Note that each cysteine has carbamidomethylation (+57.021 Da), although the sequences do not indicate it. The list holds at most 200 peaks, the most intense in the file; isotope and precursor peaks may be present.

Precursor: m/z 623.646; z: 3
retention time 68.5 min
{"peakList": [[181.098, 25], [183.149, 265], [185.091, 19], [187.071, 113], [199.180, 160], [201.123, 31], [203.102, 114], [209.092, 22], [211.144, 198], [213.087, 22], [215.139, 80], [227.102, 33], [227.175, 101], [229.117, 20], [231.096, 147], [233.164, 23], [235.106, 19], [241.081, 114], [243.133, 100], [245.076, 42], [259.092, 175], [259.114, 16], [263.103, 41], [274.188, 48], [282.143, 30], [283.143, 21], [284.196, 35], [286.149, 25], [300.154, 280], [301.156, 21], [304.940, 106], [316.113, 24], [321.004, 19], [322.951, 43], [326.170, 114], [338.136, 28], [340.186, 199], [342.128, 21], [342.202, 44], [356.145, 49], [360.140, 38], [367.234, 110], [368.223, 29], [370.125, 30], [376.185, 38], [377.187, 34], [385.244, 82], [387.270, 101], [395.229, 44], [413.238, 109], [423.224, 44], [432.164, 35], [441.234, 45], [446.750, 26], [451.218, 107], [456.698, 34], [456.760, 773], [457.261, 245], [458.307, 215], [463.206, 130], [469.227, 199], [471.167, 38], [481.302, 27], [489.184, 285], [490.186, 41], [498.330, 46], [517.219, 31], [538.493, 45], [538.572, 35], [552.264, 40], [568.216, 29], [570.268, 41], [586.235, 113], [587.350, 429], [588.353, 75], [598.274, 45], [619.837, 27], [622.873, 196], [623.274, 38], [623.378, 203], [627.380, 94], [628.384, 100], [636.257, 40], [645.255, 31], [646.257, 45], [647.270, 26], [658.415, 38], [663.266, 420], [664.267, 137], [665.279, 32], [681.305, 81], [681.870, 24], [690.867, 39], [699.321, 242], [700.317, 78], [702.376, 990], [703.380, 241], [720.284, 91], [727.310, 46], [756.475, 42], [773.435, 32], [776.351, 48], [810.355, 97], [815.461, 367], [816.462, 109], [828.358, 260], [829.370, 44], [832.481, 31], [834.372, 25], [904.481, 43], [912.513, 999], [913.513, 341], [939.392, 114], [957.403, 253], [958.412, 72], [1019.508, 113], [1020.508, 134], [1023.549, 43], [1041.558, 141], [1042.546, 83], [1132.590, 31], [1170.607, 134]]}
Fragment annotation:
183.149 internal PL-CO
201.123 internal LD-CO
203.102 a2
209.092 internal EP-H2O
211.144 internal PL
213.087 b2-H2O
215.139 internal LE-CO
227.102 internal EP
229.117 internal LD
231.096 b2
241.081 internal EE-H2O
243.133 internal LE
245.076 internal DE
259.092 internal EE
274.188 y2
284.196 internal ALV
316.113 internal DEA
326.170 internal PLD
338.136 internal EEP-H2O
340.186 internal EPL
342.128 b3-H2O
356.145 internal EEP
360.140 b3
387.270 y3
413.238 internal EALV
456.760 y8^2
457.261 y8^2+i
458.307 y4
469.227 internal EEPL
471.167 b4-H2O
489.184 b4
490.186 b4+i
586.235 b5
587.350 y5
588.353 y5+i
681.305 b6-H2O
681.870 y12-H2O^2
690.867 y12^2
699.321 b6
702.376 y6
703.380 y6+i
810.355 b7-H2O
815.461 y7
816.462 y7+i
828.358 b7
912.513 y8
913.513 y8+i
939.392 b8-H2O
957.403 b8
958.412 b8+i
1023.549 y9-H2O
1041.558 y9
1170.607 y10
Candidate sequences:
1. TEEEPLEEPLDEALVR (99%)
Molecular formula: C80H129N19O32
Cleavages seen: 13 of 15
Protein match: Ubiquitin-like modifier-activating enzyme 7 (UBA7, P41226)
Protein positions: 332-347
Organism: Homo sapiens
Observed mass: 1867.916 Da
Residues whose order the peaks leave open: T1-E2, V15-R16

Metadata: In terms of species, the sample is from Homo sapiens. Sample details: material: exosomes (extracellular vesicles) from AML blasts; clinical group: acute myeloid leukemia; method: LC-MS/MS, Q Exactive. The proteins were cleaved with trypsin. The peptide ions were fragmented by HCD.